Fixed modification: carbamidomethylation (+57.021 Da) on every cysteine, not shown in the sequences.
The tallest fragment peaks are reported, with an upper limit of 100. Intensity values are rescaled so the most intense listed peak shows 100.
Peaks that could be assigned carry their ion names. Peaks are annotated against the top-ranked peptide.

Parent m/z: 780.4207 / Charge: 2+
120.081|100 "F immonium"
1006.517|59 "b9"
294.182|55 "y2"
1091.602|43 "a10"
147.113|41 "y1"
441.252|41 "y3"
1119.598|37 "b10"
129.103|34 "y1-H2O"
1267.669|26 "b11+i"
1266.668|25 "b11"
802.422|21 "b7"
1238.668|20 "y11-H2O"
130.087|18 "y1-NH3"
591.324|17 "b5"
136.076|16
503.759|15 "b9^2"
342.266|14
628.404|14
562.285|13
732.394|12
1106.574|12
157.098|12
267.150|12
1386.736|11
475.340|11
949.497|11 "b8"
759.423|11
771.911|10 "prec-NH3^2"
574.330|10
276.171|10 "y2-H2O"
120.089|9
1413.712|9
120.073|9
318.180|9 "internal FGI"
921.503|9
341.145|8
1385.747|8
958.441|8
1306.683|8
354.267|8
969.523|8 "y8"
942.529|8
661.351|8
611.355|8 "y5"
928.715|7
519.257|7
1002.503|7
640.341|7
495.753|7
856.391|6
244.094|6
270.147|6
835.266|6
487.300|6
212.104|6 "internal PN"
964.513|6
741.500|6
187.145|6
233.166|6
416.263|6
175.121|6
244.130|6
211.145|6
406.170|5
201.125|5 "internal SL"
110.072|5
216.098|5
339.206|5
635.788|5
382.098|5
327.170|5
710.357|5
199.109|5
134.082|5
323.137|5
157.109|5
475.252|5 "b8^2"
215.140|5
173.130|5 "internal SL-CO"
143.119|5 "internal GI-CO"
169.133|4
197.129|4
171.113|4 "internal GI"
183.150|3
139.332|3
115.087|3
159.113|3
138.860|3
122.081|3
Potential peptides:
- RFSLSPNFGIFFK [confident]
Modifications: none
Precursor mass error: -1.8 ppm
Backbone bonds with an ion: 7 of 12
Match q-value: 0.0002
Order taken from the database: R1-S5, P6-N7

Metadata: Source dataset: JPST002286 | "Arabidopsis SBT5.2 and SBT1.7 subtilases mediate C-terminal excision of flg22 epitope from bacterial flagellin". Sample details: organism: Arabidopsis thaliana; strain: Columbia; material: submerged culture medium; genotype: wild type; medium: B5 liquid medium with 1% sucrose; extract: Lys-C/trypsin digest. Enzymatic digestion was performed using trypsin. Fragmentation was carried out by HCD, with Q Exactive as the instrument.